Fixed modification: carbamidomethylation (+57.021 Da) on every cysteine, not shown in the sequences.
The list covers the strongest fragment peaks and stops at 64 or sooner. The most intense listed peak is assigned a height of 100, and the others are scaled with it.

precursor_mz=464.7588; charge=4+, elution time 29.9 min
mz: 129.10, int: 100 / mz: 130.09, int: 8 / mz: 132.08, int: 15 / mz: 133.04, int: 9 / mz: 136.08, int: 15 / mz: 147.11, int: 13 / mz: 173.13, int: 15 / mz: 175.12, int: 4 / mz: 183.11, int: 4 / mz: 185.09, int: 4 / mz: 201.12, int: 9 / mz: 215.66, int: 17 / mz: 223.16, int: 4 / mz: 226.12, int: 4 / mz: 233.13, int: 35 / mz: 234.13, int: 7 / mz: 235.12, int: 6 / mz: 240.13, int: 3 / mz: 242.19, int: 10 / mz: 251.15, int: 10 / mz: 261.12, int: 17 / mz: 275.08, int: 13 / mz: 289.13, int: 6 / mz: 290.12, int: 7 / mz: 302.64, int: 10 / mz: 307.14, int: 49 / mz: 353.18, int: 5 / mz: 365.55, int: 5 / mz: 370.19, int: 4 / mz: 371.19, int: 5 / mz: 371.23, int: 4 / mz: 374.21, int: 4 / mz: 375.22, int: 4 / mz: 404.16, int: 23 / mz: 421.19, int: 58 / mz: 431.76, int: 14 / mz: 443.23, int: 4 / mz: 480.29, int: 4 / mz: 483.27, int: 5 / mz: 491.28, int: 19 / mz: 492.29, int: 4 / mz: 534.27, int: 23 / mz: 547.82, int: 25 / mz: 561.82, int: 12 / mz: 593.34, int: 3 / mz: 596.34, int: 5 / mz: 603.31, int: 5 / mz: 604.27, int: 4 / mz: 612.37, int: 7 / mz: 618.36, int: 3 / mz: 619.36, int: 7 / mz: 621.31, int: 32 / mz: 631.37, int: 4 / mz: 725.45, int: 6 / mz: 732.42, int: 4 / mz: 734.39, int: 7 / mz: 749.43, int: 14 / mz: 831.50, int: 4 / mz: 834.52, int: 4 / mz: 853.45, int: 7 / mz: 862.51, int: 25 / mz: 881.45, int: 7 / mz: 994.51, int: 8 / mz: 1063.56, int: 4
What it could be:
- IKEQLLHPYLSLNCK, near certain
Theoretical neutral mass: 1855.0026 Da; Error: +1.9 ppm; Explained intensity: 75%; Order taken from the database: I1-K2, Q4-L5
Explained peaks:
mz: 129.10, int: 100 "y1-H2O" / mz: 130.09, int: 8 "y1-NH3" / mz: 132.08, int: 15 "n/a" / mz: 133.04, int: 9 "imm(C(cam))" / mz: 136.08, int: 15 "imm(Y)" / mz: 147.11, int: 13 "y1" / mz: 173.13, int: 15 "LS-CO internal" / mz: 175.12, int: 4 "n/a" / mz: 183.11, int: 4 "LS-H2O internal" / mz: 185.09, int: 4 "n/a" / mz: 201.12, int: 9 "LS internal" / mz: 215.66, int: 17 "n/a" / mz: 223.16, int: 4 "LH-CO internal" / mz: 226.12, int: 4 "n/a" / mz: 233.13, int: 35 "PY-CO internal" / mz: 234.13, int: 7 "n/a" / mz: 235.12, int: 6 "HP internal" / mz: 240.13, int: 3 "n/a" / mz: 242.19, int: 10 "b2" / mz: 251.15, int: 10 "LH internal" / mz: 261.12, int: 17 "PY internal" / mz: 275.08, int: 13 "NC internal" / mz: 289.13, int: 6 "y2-H2O" / mz: 290.12, int: 7 "y2-NH3" / mz: 302.64, int: 10 "y5-NH3++" / mz: 307.14, int: 49 "y2" / mz: 353.18, int: 5 "n/a" / mz: 365.55, int: 5 "n/a" / mz: 370.19, int: 4 "n/a" / mz: 371.19, int: 5 "n/a" / mz: 371.23, int: 4 "b3" / mz: 374.21, int: 4 "PYL internal" / mz: 375.22, int: 4 "n/a" / mz: 404.16, int: 23 "y3-NH3" / mz: 421.19, int: 58 "y3" / mz: 431.76, int: 14 "b7++" / mz: 443.23, int: 4 "n/a" / mz: 480.29, int: 4 "b8++" / mz: 483.27, int: 5 "n/a" / mz: 491.28, int: 19 "n/a" / mz: 492.29, int: 4 "QLLH internal" / mz: 534.27, int: 23 "y4" / mz: 547.82, int: 25 "n/a" / mz: 561.82, int: 12 "b9++" / mz: 593.34, int: 3 "n/a" / mz: 596.34, int: 5 "n/a" / mz: 603.31, int: 5 "n/a" / mz: 604.27, int: 4 "y5-NH3" / mz: 612.37, int: 7 "b5" / mz: 618.36, int: 3 "b10++" / mz: 619.36, int: 7 "n/a" / mz: 621.31, int: 32 "y5" / mz: 631.37, int: 4 "n/a" / mz: 725.45, int: 6 "b6" / mz: 732.42, int: 4 "n/a" / mz: 734.39, int: 7 "y6" / mz: 749.43, int: 14 "n/a" / mz: 831.50, int: 4 "n/a" / mz: 834.52, int: 4 "a7" / mz: 853.45, int: 7 "n/a" / mz: 862.51, int: 25 "b7" / mz: 881.45, int: 7 "n/a" / mz: 994.51, int: 8 "y8" / mz: 1063.56, int: 4 "n/a"

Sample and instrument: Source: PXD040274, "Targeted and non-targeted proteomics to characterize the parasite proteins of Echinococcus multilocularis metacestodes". Sample species: Echinococcus multilocularis. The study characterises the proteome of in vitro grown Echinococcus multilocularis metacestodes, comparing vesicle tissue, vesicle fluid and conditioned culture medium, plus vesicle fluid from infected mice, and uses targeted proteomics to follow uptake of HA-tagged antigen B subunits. Conditions of this sample: material: metacestode vesicle tissue; method: nanoLC C18, Q Exactive, data-dependent label-free. The protease used was trypsin. Precursor fragmentation: HCD.